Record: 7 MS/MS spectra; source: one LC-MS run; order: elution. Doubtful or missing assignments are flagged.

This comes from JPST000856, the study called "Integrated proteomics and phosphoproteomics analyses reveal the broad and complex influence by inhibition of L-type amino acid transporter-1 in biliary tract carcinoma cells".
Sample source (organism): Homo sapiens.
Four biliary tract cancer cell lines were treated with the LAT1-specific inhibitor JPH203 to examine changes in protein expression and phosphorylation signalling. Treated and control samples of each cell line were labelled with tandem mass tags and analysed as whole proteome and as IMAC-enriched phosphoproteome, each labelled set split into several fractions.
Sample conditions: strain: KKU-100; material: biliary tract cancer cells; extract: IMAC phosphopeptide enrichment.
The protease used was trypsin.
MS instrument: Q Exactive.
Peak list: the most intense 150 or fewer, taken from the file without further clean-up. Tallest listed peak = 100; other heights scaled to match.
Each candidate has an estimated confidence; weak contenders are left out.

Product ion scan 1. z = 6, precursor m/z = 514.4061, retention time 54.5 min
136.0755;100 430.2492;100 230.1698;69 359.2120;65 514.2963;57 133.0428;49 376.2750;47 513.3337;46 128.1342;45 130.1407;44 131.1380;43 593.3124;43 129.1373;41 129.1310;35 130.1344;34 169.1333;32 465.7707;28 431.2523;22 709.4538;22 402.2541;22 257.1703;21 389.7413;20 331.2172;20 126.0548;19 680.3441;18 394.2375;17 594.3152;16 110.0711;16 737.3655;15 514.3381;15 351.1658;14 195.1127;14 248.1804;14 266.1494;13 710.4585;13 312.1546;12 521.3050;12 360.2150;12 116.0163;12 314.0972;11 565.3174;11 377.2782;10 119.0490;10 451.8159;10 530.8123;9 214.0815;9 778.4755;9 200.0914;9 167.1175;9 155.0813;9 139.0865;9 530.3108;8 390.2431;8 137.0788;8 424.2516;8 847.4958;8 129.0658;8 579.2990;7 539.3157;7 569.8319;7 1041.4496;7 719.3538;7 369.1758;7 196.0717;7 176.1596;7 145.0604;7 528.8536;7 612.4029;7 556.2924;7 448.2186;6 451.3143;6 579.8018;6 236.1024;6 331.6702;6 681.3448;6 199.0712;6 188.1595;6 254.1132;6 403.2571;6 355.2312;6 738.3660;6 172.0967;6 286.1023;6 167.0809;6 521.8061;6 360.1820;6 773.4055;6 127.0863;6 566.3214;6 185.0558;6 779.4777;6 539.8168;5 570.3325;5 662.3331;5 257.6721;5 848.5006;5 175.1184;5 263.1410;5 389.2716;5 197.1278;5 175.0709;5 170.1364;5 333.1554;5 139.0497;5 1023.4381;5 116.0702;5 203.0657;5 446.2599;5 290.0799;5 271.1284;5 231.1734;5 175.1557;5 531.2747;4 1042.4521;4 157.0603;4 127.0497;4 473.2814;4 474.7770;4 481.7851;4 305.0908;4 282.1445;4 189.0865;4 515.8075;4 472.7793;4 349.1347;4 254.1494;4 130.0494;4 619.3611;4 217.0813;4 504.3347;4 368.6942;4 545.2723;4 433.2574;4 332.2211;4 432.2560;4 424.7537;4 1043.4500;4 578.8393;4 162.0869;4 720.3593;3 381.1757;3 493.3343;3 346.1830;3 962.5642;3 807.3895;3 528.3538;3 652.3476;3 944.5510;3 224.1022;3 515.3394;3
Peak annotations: 110.0711 immonium H | 127.0497 int SG-H2O | 127.0863 int GP-CO | 128.1342 reporter ion | 129.1310 reporter ion | 129.1373 reporter ion | 130.1344 reporter ion | 130.1407 reporter ion | 131.1380 reporter ion | 133.0428 immonium C(cam) | 136.0755 immonium Y | 137.0788 immonium Y isotope | 145.0604 int SG | 155.0813 int GP | 167.1175 int PP-CO | 169.1333 int PV-CO | 170.1364 int PV-CO isotope | 175.0709 int DS-CO | 185.0558 int DS-H2O | 189.0865 int SE-CO | 195.1127 int PP | 197.1278 int PV | 199.0712 int SE-H2O | 203.0657 int DS | 217.0813 int SE | 230.1698 whole tag | 231.1734 whole tag isotope | 254.1494 int GPV | 257.1703 y2++ | 257.6721 y2++ isotope | 282.1445 int PPS | 290.0799 int EC[+57.0215] | 305.0908 int SGC[+57.0215] | 312.1546 int PVD | 331.2172 a1 | 332.2211 a1 isotope | 355.2312 y4++ | 359.2120 b1 | 360.2150 b1 isotope | 369.1758 int GPVD | 376.2750 y1 | 377.2782 y1 isotope | 389.7413 y5-H3PO4++ | 390.2431 y5-H3PO4++ isotope | 402.2541 a2 | 403.2571 a2 isotope | 430.2492 b2 | 431.2523 b2 isotope | 432.2560 b2 2nd isotope | 433.2574 y6-H3PO4++ | 481.7851 y7-H3PO4++ | 530.3108 y8-H3PO4++ | 530.8123 y8-H3PO4++ isotope | 565.3174 a3 | 566.3214 a3 isotope | 578.8393 y9-H3PO4++ | 579.2990 y8++ | 579.8018 y8++ isotope | 593.3124 b3 | 594.3152 b3 isotope | 612.4029 y3 | 652.3476 a4 | 662.3331 b4-H2O | 680.3441 b4 | 681.3448 b4 isotope | 709.4538 y4 | 710.4585 y4 isotope | 719.3538 b5-H2O | 720.3593 b5-H2O isotope | 737.3655 b5 | 738.3660 b5 isotope | 778.4755 y5-H3PO4 | 779.4777 y5-H3PO4 isotope | 962.5642 y7-H3PO4 | 1023.4381 b8-H2O | 1041.4496 b8 | 1042.4521 b8 isotope | 1043.4500 b8 2nd isotope
Assignment: [+229.1629]-EAYSGC[+57.0215]SGPVDSEC[+57.0215]PPPPSS[+79.9663]PVHK[+229.1629] picked at isotope +2 - confident
Molecular formula: C123[13C]8H202N31[15N]2O46PS2 | Observed mass: 3080.393 Da (M+2 peak) | Stretches of unproven order: C6-G8, P9-P16, P17-S20

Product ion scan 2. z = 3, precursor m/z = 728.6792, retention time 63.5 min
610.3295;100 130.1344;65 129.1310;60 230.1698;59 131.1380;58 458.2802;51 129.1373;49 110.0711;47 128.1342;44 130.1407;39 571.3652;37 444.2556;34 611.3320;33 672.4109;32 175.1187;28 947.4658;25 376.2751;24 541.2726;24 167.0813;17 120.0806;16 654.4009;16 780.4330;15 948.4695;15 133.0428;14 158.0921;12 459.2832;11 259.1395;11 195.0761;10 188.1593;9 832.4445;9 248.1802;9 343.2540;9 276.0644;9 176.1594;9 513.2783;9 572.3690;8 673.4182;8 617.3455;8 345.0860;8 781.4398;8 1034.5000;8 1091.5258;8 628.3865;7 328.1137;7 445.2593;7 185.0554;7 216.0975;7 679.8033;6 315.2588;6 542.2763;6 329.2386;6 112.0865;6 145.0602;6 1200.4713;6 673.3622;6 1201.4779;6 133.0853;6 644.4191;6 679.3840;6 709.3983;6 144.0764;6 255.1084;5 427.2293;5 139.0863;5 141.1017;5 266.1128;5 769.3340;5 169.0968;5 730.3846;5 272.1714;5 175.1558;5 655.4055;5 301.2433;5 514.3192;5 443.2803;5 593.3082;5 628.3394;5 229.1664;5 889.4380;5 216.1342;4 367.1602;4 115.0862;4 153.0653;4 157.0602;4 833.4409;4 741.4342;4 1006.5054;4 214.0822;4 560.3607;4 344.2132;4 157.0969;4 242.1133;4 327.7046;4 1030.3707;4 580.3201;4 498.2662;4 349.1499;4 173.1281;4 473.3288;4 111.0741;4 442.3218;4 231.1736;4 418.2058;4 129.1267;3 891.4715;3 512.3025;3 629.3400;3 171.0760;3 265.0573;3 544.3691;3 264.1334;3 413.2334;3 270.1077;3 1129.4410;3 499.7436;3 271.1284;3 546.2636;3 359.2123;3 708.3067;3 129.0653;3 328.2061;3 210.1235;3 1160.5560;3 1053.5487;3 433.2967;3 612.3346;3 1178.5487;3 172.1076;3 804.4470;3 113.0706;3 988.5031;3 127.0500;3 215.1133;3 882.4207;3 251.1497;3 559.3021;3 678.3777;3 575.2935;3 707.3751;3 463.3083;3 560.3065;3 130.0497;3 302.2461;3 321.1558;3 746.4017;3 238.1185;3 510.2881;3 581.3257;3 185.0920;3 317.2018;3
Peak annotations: 112.0865 immonium R-NH3 | 127.0500 int SG-H2O | 128.1342 reporter ion | 129.1267 reporter ion | 129.1310 reporter ion | 129.1373 reporter ion | 130.1344 reporter ion | 130.1407 reporter ion | 131.1380 reporter ion | 133.0428 immonium C(cam) | 141.1017 int PA-CO | 145.0602 int SG | 158.0921 y1-NH3 | 169.0968 int PA | 175.1187 y1 | 216.0975 int SQ | 230.1698 whole tag | 231.1736 whole tag isotope | 259.1395 y2-NH3 | 265.0573 int PS[+79.9663] | 276.0644 int C[+57.0215]D | 315.2588 a1 | 343.2540 b1 | 427.2293 y4-NH3 | 444.2556 y4 | 445.2593 y4 isotope | 458.2802 b2 | 459.2832 b2 isotope | 498.2662 y10-H3PO4++ | 513.2783 y5-H3PO4 | 571.3652 b3 | 572.3690 b3 isotope | 610.3295 y6-H3PO4 | 611.3320 y6-H3PO4 isotope | 612.3346 y6-H3PO4 2nd isotope | 644.4191 a4 | 654.4009 b4-H2O | 655.4055 b4-H2O isotope | 672.4109 b4 | 673.4182 b4 isotope | 708.3067 y6 | 709.3983 y7-H3PO4 | 780.4330 y8-H3PO4 | 781.4398 y8-H3PO4 isotope | 804.4470 a5 | 832.4445 b5 | 833.4409 b5 isotope | 947.4658 b6 | 948.4695 b6 isotope | 1006.5054 a7 | 1034.5000 b7 | 1091.5258 b8 | 1178.5487 b9
Assignment: [+229.1629]-IDLTC[+57.0215]DSGSQAVPS[+79.9663]PATR - confident
Molecular formula: C84[13C]4H148N24[15N]O35PS | Error: +1.2 ppm | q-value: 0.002 | Observed mass: 2183.016 Da | Stretches of unproven order: Q10-V12, P13-S14, P15-T17

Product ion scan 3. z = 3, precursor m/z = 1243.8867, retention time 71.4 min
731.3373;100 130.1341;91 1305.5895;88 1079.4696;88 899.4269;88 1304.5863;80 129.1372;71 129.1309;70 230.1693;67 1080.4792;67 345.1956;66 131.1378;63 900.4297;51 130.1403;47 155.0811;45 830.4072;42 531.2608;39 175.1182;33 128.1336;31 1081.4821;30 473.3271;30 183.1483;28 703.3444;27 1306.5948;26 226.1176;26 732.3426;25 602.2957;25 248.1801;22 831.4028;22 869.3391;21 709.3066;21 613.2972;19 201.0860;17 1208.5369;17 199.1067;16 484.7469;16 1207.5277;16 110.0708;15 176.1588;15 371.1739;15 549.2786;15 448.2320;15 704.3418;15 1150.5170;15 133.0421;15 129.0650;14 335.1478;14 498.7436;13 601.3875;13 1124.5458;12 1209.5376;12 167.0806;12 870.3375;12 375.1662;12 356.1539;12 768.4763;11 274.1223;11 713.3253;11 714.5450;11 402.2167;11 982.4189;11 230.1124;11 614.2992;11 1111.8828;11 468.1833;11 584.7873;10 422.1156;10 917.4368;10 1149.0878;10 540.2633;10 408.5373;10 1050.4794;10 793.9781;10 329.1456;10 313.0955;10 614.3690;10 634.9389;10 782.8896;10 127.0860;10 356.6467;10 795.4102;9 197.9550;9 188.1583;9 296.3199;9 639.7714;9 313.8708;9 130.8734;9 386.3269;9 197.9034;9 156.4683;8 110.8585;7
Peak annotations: 127.0860 int PG-CO | 128.1336 reporter ion | 129.0650 int AG | 129.1309 reporter ion | 129.1372 reporter ion | 130.1341 reporter ion | 130.1403 reporter ion | 131.1378 reporter ion | 133.0421 immonium C(cam) | 155.0811 int PG | 175.1182 y1 | 199.1067 int PT | 201.0860 int EA | 226.1176 int PGA | 230.1124 int TAG | 230.1693 whole tag | 274.1223 int LC[+57.0215] | 329.1456 int AGAE | 335.1478 y2 | 345.1956 b1 | 371.1739 int PLC[+57.0215] | 375.1662 int C[+57.0215]TL | 402.2167 b2 | 422.1156 int C[+57.0215]C[+57.0215]T | 448.2320 y3 | 531.2608 b3 | 549.2786 y4 | 602.2957 b4 | 703.3444 a5 | 704.3418 a5 isotope | 709.3066 y5 | 713.3253 b5-H2O | 731.3373 b5 | 732.3426 b5 isotope | 830.4072 b6 | 869.3391 y6 | 870.3375 y6 isotope | 899.4269 b7-H3PO4 | 900.4297 b7-H3PO4 isotope | 982.4189 y7 | 1079.4696 y8 | 1080.4792 y8 isotope | 1081.4821 y8 2nd isotope | 1150.5170 y9 | 1207.5277 y10 | 1208.5369 y10 isotope | 1209.5376 y10 2nd isotope | 1304.5863 y11 | 1305.5895 y11 isotope | 1306.5948 y11 2nd isotope
Assignment: [+229.1629]-N[+0.9840]GEAEVS[+79.9663]PTAGAEAVSGGGSGTGATPGAPLC[+57.0215]C[+57.0215]TLC[+57.0215]R - fairly confident
Molecular formula: C144[13C]4H243N43[15N]O60PS3 | Error: +1.7 ppm | Observed mass: 3728.638 Da | Stretches of unproven order: S7-T25

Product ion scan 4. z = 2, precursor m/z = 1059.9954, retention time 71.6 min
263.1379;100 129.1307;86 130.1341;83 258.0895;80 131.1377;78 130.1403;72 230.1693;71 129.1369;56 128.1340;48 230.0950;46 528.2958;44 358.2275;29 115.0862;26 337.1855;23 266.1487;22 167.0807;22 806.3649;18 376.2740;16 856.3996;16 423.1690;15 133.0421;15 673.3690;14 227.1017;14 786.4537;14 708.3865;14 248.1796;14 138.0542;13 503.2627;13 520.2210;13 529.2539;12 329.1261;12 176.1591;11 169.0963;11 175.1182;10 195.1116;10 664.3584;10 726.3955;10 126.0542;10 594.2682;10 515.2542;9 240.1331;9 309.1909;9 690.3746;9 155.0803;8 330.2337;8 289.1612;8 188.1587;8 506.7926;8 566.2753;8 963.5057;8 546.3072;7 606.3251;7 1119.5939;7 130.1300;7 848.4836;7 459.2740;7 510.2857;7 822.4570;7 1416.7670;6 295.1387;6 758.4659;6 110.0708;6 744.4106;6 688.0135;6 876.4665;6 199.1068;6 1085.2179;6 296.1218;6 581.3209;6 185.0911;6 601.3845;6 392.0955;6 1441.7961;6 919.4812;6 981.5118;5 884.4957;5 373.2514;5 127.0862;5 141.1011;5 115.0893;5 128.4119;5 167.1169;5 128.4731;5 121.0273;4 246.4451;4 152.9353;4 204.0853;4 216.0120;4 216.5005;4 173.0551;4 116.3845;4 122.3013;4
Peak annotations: 128.1340 reporter ion | 129.1307 reporter ion | 129.1369 reporter ion | 130.1300 reporter ion | 130.1341 reporter ion | 130.1403 reporter ion | 131.1377 reporter ion | 133.0421 immonium C(cam) | 230.1693 whole tag | 240.1331 int PAA | 263.1379 y2 | 266.1487 int PPA | 329.1261 int APC[+57.0215] | 330.2337 a1 | 337.1855 int PPAA | 358.2275 b1 | 423.1690 y3 | 459.2740 b2 | 520.2210 y4 | 528.2958 b3-H2O | 546.3072 b3 | 594.2682 int PPAAPC[+57.0215] | 726.3955 b5-H2O | 744.4106 b5 | 856.3996 y8 | 981.5118 b8-H3PO4
Assignment: [+229.1629]-QTSPTPAS[+79.9663]PSPPAAPC[+57.0215]PF - tentative; or [+229.1629]-QTSPTPASPS[+79.9663]PPAAPC[+57.0215]PF - doubtful; or [+229.1629]-QTSPT[+79.9663]PASPSPPAAPC[+57.0215]PF - doubtful
Localization is not certain.
Observed mass: 2117.976 Da

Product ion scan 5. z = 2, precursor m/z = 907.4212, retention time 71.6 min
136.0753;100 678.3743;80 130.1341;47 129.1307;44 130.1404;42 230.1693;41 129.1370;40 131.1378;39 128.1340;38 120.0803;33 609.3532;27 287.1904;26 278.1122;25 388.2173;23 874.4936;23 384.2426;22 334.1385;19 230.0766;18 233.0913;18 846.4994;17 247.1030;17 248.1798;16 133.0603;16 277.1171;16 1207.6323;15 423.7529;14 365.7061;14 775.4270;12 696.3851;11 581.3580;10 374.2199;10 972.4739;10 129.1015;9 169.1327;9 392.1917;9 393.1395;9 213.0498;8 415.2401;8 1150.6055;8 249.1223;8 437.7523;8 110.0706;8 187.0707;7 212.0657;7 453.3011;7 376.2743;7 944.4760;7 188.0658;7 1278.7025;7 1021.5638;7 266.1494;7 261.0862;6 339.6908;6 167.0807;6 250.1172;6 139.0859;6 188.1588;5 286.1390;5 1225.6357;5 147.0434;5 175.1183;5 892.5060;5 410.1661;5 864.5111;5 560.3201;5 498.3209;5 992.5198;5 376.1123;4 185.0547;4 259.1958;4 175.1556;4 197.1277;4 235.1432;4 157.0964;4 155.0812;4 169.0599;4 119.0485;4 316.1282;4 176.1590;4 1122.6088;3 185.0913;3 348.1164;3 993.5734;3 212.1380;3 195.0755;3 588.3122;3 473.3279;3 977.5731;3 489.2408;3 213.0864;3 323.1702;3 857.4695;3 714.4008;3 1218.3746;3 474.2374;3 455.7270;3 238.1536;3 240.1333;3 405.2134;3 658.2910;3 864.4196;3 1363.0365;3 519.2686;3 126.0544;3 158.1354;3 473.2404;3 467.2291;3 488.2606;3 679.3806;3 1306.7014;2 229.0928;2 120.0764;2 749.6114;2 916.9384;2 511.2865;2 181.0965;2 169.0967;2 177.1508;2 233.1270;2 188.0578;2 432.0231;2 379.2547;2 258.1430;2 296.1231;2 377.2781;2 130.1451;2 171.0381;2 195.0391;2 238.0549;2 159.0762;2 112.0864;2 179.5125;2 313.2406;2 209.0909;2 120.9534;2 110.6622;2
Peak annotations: 120.0803 immonium F | 128.1340 reporter ion | 129.1015 int GV-CO | 129.1307 reporter ion | 129.1370 reporter ion | 130.1341 reporter ion | 130.1404 reporter ion | 130.1451 reporter ion | 131.1378 reporter ion | 133.0603 y1 | 136.0753 immonium Y | 157.0964 int GV | 159.0762 int EG-CO | 169.0599 int EG-H2O | 169.1327 int PV-CO | 187.0707 int EG | 197.1277 int PV | 229.0928 y2-H2O | 230.0766 y2-NH3 | 230.1693 whole tag | 247.1030 y2 | 249.1223 int FE-CO | 250.1172 int YN-CO | 259.1958 a1 | 277.1171 int FE | 278.1122 int YN | 286.1390 int EGV | 287.1904 b1 | 316.1282 int FEG-H2O | 323.1702 int PPQ | 334.1385 int FEG | 384.2426 b2 | 393.1395 y3-NH3 | 410.1661 y3 | 453.3011 a3 | 473.2404 int PVFE | 581.3580 a4 | 609.3532 b4 | 678.3743 b5-H3PO4 | 679.3806 b5-H3PO4 isotope | 775.4270 b6-H3PO4 | 874.4936 b7-H3PO4 | 944.4760 a7 | 972.4739 b7 | 1021.5638 b8-H3PO4 | 1150.6055 b9-H3PO4 | 1207.6323 b10-H3PO4 | 1306.7014 b11-H3PO4
Assignment: [+229.1629]-GPPQS[+79.9663]PVFEGVYNN - confident
Molecular formula: C76[13C]4H118N18[15N]O27P | Error: -0.5 ppm | Observed mass: 1812.828 Da | Stretches of unproven order: P3-Q4, S5-V7, F8-V11

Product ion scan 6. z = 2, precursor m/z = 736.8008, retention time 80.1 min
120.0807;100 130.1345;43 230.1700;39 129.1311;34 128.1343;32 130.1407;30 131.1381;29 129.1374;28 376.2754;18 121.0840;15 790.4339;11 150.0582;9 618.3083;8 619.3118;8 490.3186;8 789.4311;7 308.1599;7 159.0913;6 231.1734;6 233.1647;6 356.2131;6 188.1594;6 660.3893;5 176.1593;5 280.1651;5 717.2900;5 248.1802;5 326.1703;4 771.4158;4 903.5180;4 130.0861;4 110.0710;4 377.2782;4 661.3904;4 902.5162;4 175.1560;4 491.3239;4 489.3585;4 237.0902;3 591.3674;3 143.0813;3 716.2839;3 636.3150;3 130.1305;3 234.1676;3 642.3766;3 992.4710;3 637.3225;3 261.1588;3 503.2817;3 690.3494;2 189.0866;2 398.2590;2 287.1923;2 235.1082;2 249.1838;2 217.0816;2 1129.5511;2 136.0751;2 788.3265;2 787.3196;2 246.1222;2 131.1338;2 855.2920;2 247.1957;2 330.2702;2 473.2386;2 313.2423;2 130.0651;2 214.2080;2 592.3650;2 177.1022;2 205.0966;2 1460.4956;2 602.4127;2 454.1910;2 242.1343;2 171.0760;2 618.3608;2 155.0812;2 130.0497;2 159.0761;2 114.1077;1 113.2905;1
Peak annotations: 120.0807 immonium F | 121.0840 immonium F isotope | 128.1343 reporter ion | 129.1311 reporter ion | 129.1374 reporter ion | 130.1305 reporter ion | 130.1345 reporter ion | 130.1407 reporter ion | 131.1338 reporter ion | 131.1381 reporter ion | 150.0582 y1 | 230.1700 whole tag | 231.1734 whole tag isotope | 237.0902 y2 | 287.1923 b1 | 356.2131 b2-H3PO4 | 454.1910 b2 | 503.2817 b3-H3PO4 | 618.3083 b4-H3PO4 | 716.2839 b4 | 787.3196 b5 | 788.3265 b5 isotope
Assignment: [+229.1629]-GS[+79.9663]FDATGSGFSM - fairly confident
Molecular formula: C57[13C]4H91N13[15N]O24PS | Error: -1.6 ppm | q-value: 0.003 | Observed mass: 1471.587 Da | Stretches of unproven order: F3-D4, T6-F10

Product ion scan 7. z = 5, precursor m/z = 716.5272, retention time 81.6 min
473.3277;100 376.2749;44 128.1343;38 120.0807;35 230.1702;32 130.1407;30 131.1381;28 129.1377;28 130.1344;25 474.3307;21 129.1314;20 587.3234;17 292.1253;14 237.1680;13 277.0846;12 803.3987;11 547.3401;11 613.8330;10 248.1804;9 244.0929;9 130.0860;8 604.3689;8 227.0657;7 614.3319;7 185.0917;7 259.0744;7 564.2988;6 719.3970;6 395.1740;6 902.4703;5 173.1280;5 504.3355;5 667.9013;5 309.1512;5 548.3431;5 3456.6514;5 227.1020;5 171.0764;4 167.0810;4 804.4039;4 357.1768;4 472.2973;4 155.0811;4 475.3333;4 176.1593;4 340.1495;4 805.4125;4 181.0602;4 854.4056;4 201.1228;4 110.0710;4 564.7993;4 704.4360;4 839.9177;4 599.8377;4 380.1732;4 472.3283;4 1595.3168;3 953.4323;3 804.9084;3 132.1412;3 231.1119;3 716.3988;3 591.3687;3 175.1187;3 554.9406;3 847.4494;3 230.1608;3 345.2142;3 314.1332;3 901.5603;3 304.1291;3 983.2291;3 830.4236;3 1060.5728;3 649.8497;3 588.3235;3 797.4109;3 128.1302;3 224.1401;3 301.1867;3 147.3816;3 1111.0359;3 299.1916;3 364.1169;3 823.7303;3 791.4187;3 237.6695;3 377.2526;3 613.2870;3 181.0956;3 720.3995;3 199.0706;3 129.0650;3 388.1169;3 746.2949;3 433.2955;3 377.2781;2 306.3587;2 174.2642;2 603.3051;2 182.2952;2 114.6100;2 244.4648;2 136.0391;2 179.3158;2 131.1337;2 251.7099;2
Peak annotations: 120.0807 immonium F | 128.1302 reporter ion | 128.1343 reporter ion | 129.1314 reporter ion | 129.1377 reporter ion | 130.1344 reporter ion | 130.1407 reporter ion | 131.1337 reporter ion | 131.1381 reporter ion | 132.1412 reporter ion isotope | 173.1280 int SL-CO | 201.1228 int SL | 230.1702 whole tag | 237.1680 y2++ | 237.6695 y2++ isotope | 244.0929 int QD | 259.0744 int EM[+15.9949]-H2O | 277.0846 int EM[+15.9949] | 357.1768 int LQD | 364.1169 int SEM[+15.9949] | 376.2749 y1 | 377.2781 y1 isotope | 472.2973 b2 | 473.3277 y2 | 474.3307 y2 isotope | 475.3333 y2 2nd isotope | 564.2988 b8-H3PO4++ | 564.7993 b8-H3PO4++ isotope | 587.3234 b3 | 588.3235 b3 isotope | 604.3689 y3 | 613.2870 b8++ | 613.8330 b9-H3PO4++ | 614.3319 b9-H3PO4++ isotope | 719.3970 y4 | 720.3995 y4 isotope | 803.3987 b5 | 804.4039 b5 isotope | 805.4125 b5 2nd isotope | 830.4236 y5-NH3 | 847.4494 y5 | 902.4703 b6
Assignment: [+229.1629]-LEDSEVRS[+79.9663]VAS[+79.9663]NQSEM[+15.9949]EFSSLQDMPK[+229.1629] picked at isotope +1 - doubtful; or [+229.1629]-LEDSEVRS[+79.9663]VASNQS[+79.9663]EM[+15.9949]EFSSLQDMPK[+229.1629] picked at isotope +1 - doubtful; or [+229.1629]-LEDSEVRS[+79.9663]VASNQSEM[+15.9949]EFS[+79.9663]SLQDMPK[+229.1629] picked at isotope +1 - doubtful; or [+229.1629]-LEDSEVRS[+79.9663]VASNQSEM[+15.9949]EFSS[+79.9663]LQDMPK[+229.1629] picked at isotope +1 - doubtful
Localization is not certain.
Observed mass: 3577.600 Da (M+1 peak)